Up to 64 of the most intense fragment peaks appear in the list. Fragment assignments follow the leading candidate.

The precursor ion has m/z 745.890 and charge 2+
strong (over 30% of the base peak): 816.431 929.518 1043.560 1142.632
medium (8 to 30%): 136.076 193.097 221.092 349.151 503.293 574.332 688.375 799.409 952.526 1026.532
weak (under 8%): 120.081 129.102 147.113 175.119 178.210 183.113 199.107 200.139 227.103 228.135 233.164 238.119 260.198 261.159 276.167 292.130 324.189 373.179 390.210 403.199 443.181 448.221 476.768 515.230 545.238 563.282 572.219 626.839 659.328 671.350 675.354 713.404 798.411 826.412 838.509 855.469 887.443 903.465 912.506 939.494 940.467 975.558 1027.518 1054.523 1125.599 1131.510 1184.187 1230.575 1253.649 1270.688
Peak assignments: 175.119 -> y1; 276.167 -> y2; 390.210 -> y3; 503.293 -> y4; 574.332 -> y5; 688.375 -> y6; 816.431 -> y7; 929.518 -> y8; 1043.560 -> y9; 1142.632 -> y10; 1270.688 -> y11; 221.092 -> b2; 349.151 -> b3; 448.221 -> b4; 675.354 -> b6; 671.350 -> y6-NH3; 799.409 -> y7-NH3; 1026.532 -> y9-NH3; 1125.599 -> y10-NH3; 626.839 -> y11-H2O++; 545.238 -> b5-NH3; 193.097 -> a2; 200.139 -> internal-QV-CO; 228.135 -> internal-QV; 292.130 -> internal-YQ; 136.076 -> Y immonium
Proposed sequence: GYQVNLQNALNTR (confident)
Calculated mass: 1489.7637 Da
Precursor neutral mass: 1489.765 Da
Order taken from the database: G1-Y2

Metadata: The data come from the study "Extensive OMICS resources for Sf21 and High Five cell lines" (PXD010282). Species listed for the study: Spodoptera frugiperda and Trichoplusia ni. Sample details: strain: High Five; material: cells; extract: tryptic peptides, high pH reversed-phase prefractionated; method: MaxQuant Andromeda peak list, HCD FTMS. Digestion was done with trypsin. Where isotope peaks gave a fragment's charge, it was converted to its singly charged m/z.